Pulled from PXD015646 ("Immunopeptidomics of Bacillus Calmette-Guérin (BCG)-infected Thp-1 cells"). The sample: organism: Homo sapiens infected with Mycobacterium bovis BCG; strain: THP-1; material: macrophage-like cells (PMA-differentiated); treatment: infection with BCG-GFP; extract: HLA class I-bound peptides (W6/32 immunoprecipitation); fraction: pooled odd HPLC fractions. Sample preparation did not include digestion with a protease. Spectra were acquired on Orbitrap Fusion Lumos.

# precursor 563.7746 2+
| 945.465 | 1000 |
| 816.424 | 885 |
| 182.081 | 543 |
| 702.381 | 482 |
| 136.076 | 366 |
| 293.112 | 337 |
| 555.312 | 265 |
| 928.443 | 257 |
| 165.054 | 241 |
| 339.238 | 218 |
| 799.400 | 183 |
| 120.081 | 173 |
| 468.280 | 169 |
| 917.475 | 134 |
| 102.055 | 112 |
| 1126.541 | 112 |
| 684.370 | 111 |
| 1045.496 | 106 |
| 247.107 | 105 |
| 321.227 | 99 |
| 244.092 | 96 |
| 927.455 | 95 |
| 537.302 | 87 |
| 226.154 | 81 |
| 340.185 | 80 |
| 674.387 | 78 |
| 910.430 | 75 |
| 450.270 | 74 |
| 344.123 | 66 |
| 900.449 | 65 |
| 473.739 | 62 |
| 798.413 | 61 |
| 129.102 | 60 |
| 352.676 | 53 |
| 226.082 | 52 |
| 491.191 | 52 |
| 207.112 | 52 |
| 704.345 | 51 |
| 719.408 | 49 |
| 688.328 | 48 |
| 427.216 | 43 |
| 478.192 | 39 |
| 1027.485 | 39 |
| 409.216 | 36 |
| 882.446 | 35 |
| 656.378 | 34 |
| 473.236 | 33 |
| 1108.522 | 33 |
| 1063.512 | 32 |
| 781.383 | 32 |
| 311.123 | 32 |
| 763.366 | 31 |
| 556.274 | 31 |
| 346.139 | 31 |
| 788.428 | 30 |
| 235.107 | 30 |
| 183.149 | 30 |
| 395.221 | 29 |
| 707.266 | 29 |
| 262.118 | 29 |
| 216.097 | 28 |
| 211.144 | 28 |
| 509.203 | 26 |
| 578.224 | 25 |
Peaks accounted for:
  182.08 y1
  311.12 y2
  226.15 b2
  339.24 b3
  468.28 b4
  555.31 b5
  702.38 b6
  816.42 b7
  945.47 b8
  473.24 b8++
  293.11 y2-H2O
  321.23 b3-H2O
  450.27 b4-H2O
  537.30 b5-H2O
  684.37 b6-H2O
  798.41 b7-H2O
  799.40 b7-NH3
  927.46 b8-H2O
  928.44 b8-NH3
  674.39 a6
  788.43 a7
  917.48 a8
  1126.54 parent
  183.15 int PI-CO
  207.11 int SF-CO
  211.14 int PI
  216.10 int NE-CO
  226.08 int NE-H2O
  235.11 int SF
  244.09 int NE
  262.12 int FN
  340.19 int PIE
  427.22 int PIES
  478.19 int ESFN
  688.33 int PIESFN
  102.06 immonium E
  120.08 immonium F
  136.08 immonium Y
Proposed peptide: KPIESFNEY (confident, 99%)
Modified residues: none | Theoretical neutral mass: 1125.5342 Da | Intensity explained: 82% | Observed mass: 1125.535 Da | Residues the ladder does not order: K1-P2